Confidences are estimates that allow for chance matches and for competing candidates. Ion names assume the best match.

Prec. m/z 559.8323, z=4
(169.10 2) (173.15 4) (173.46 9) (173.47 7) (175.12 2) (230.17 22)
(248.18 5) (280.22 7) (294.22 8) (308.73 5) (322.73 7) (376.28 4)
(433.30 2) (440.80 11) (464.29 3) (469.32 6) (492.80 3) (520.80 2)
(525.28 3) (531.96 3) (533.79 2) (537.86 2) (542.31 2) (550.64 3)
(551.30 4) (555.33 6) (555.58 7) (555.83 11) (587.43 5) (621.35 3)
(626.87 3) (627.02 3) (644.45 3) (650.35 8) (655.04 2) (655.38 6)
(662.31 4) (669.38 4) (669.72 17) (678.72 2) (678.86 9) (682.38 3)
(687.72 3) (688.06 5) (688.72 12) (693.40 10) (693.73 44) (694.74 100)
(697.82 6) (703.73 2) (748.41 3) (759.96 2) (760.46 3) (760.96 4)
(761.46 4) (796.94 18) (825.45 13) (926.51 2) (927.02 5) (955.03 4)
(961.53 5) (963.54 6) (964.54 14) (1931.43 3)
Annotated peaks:
y1: 376.28
y3^2: 440.80
y6^2: 626.87
y7^2: 655.38
y10^2: 825.45
y10^3: 550.64
b1: 587.43
b1^2: 294.22
b4^2: 464.29
b5^2: 492.80
b7^2: 621.35
b8^2: 678.86
precursor-H2O^4: 555.33
precursor-NH3^4: 555.58
whole tag: 230.17
precursor-NH3^4 13C: 555.83
Ranked matches: {"[TMT6plex]-K[TMT6plex]PNEGAE[Carbamidomethyl]DK[TMT6plex]FK[TMT6plex]": "more likely than not, 65%", "[TMT6plex]-K[TMT6plex]PNEGAED[Carbamidomethyl]K[TMT6plex]FK[TMT6plex]": "less likely, 10%"}

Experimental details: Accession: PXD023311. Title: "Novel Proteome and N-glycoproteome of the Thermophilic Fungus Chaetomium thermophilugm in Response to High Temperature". Source species: Thermochaetoides thermophila. Conditions of this sample: strain: CGMCC 3.17990; material: mycelium; medium: CCM medium; time: 3 days growth; temperature: 30, 50 and 55 °C mixed in one TMT set; fraction: 3. Proteins were cut into peptides with trypsin. Instrument and fragmentation method: Q Exactive Plus, HCD.